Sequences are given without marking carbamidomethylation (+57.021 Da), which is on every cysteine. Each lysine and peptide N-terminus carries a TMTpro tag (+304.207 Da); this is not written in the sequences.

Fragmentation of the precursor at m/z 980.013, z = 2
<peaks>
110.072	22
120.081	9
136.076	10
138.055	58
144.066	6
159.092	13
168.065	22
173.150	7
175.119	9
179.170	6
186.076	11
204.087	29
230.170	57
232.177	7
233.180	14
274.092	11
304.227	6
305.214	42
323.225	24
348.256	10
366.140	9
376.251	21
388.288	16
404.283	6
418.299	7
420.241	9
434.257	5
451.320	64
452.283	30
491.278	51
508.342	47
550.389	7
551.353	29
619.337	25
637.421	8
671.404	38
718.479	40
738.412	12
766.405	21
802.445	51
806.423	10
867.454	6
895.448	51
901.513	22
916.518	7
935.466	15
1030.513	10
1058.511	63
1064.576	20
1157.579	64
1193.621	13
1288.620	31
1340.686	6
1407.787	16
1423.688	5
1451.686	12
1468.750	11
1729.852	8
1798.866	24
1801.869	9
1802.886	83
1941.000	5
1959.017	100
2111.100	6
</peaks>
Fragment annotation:
* 451.32 = y1 +K
* 508.34 = y2 +G
* 671.40 = y3 +Y
* 802.45 = y4 +M
* 901.51 = y5 +V
* 1064.58 = y6 +Y
* 1193.62 = y7 +E
* 1340.69 = y8 +F
* 1468.75 = y9 +Q
* 376.25 = b1 +A
* 491.28 = b2 +D
* 619.34 = b3 +Q
* 766.41 = b4 +F
* 895.45 = b5 +E
* 1058.51 = b6 +Y
* 1157.58 = b7 +V
* 1288.62 = b8 +M
* 1451.69 = b9 +Y
* 348.26 = a1
* 738.41 = a4
* 867.45 = a5
* 1030.51 = a6
* 1423.69 = a9
* 1959.02 = p
* 120.08 = imm(F)
* 136.08 = imm(Y)
* 305.21 = whole tag
Interpretation: ADQFEYVMYGK (confidence 99%)
Calculated mass: 1958.0105 Da
Explained intensity: 55%
Backbone bonds with an ion: 10 of 10
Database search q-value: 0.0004
Protein match: DNA-directed RNA polymerases I, II, and III subunit RPABC3 (POLR2H, A0A9F2RAM4)
Position in protein: 85-95

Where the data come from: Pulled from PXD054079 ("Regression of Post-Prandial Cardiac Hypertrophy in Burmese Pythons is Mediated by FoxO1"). The sample comes from Python bivittatus. Conditions of this sample: material: heart ventricle tissue; mixed: pooled feeding timepoints (TMT multiplex). The sample was digested using trypsin. MS/MS acquired on Q Exactive HF-X. Peaks come from MaxQuant's processed lists, in which most multiply charged fragments are given as 1+.